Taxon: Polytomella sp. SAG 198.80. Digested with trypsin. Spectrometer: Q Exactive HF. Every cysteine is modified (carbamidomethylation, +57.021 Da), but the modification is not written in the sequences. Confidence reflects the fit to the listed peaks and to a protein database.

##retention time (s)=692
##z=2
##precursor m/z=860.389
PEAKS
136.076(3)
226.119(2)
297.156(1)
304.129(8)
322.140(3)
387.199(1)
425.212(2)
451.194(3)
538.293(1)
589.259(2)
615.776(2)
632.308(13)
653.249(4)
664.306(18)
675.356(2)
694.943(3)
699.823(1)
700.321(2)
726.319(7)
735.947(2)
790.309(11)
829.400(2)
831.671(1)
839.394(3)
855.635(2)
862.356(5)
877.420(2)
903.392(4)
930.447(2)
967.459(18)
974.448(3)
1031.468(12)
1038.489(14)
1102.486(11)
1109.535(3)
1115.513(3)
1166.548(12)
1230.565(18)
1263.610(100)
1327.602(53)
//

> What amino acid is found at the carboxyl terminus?
R (arginine).

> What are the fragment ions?
451.194 (y3 +M[Oxidation]ER); 653.249 (y5 +SD); 790.309 (y6 +H); 903.392 (y7 +I); 974.448 (y8 +A); 1031.468 (y9 +G); 1102.486 (y10 +A); 1230.565 (y12 +GA); 615.776 (y12(2+)); 1327.602 (y13 +P); 664.306 (y13(2+)); 699.823 (y14(2+) +A); 322.140 (b3 +GTY); 387.199 (y3-64); 589.259 (y5-64); 726.319 (y6-64); 839.394 (y7-64); 967.459 (y9-64); 1038.489 (y10-64); 1109.535 (y11-64); 1166.548 (y12-64); 1263.610 (y13-64); 632.308 (y13-64(2+)); 304.129 (b3-18); 226.119 (int. APG); 297.156 (int. APGA); 425.212 (int. PGAAGA); 136.076 (imm Y)

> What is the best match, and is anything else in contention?
1. GTYAPGAAGAIHSDM[Oxidation]ER (99%)

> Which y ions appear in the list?
y3, y5, y6, y7, y8, y9, y10, y12, y13 and y14.

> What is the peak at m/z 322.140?
m/z: 322.140 | Ion: b3 | Description: the first 3 residues (GTY), charge 1+

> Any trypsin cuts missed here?
Count: 0.

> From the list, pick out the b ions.
b3.